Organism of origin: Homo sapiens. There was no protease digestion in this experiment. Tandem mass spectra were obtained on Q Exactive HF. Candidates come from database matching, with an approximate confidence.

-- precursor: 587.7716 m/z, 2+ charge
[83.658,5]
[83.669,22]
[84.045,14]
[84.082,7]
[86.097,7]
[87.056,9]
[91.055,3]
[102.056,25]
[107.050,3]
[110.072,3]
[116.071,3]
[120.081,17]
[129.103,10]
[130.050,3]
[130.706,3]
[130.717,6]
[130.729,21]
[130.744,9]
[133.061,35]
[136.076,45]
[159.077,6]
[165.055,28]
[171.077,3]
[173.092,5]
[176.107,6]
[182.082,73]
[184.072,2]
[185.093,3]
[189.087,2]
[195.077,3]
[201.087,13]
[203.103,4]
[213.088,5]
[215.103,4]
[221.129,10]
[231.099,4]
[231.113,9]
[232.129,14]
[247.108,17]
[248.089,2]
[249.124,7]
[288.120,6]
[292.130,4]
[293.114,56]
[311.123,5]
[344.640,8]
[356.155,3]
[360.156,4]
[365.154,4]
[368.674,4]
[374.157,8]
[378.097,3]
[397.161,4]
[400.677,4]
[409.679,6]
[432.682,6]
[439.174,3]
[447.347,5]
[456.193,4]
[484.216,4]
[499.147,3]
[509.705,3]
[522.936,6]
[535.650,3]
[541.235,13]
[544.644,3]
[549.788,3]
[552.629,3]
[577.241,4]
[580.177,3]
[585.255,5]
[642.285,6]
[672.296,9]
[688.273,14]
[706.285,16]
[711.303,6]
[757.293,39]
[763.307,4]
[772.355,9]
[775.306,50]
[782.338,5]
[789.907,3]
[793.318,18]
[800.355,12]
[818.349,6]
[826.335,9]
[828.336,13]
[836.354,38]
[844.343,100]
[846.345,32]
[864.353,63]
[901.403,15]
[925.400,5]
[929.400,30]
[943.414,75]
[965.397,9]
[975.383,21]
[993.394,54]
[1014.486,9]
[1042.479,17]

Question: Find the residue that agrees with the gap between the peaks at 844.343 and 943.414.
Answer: The difference is 99.071, which corresponds to valine (V), residue mass 99.068.

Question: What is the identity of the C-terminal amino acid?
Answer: N, that is, asparagine.

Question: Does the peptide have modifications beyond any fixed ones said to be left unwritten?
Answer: No.

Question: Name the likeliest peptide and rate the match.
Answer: EAREADGDVVN
Assignment confidence: confident, 99%

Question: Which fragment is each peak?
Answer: imm(E-H2O) = 84.045 | imm(N) = 87.056 | a1 = 102.056 | y1 = 133.061 | a2 = 173.092 | b2 = 201.087 | y2-NH3 = 215.103 | y2 = 232.129 | b7-H2O(2+) = 356.155 | b6 = 672.296 | b7-H2O = 711.303 | y8 = 818.349 | b8-H2O = 826.335 | b8 = 844.343 | b9-H2O = 925.400 | b9 = 943.414 | a10 = 1014.486 | b10 = 1042.479